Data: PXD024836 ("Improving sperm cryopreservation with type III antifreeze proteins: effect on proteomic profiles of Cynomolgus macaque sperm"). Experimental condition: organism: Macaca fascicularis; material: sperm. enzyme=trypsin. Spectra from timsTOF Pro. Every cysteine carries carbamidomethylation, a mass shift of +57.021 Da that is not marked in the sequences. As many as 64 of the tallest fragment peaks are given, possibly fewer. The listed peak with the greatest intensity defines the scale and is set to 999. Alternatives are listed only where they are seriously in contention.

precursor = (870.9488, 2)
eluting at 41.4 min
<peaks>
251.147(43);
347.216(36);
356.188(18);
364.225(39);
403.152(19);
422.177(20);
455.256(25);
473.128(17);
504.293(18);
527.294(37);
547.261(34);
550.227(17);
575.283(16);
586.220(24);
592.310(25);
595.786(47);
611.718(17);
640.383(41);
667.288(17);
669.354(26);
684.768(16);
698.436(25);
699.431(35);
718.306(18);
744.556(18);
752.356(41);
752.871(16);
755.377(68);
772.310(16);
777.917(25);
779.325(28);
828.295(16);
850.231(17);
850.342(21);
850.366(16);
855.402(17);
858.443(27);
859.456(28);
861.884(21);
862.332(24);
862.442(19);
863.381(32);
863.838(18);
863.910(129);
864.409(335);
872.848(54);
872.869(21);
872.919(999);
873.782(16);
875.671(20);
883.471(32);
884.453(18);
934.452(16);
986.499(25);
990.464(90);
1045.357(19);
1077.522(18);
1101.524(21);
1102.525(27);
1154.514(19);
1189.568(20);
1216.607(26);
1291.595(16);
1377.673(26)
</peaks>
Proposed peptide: HIIYIDQPTLGMPSR
Reliability: fairly confident, 90%
Modifications: none | Chemical formula: C78H125N21O22S | Share of listed intensity explained: 11% | Order taken from the database: H1-I2, P8-L10, G11-R15
Peak annotations: 547.261 [y5], 858.443 [y8 +PTL], 986.499 [y9 +Q], 1101.524 [y10 +D], 1377.673 [y12 +YI], 251.147 [b2 +HI], 527.294 [b4 +IY], 640.383 [b5 +I], 883.471 [b7 +DQ], 862.442 [precursor-NH3²⁺], 1102.525 [y10+i]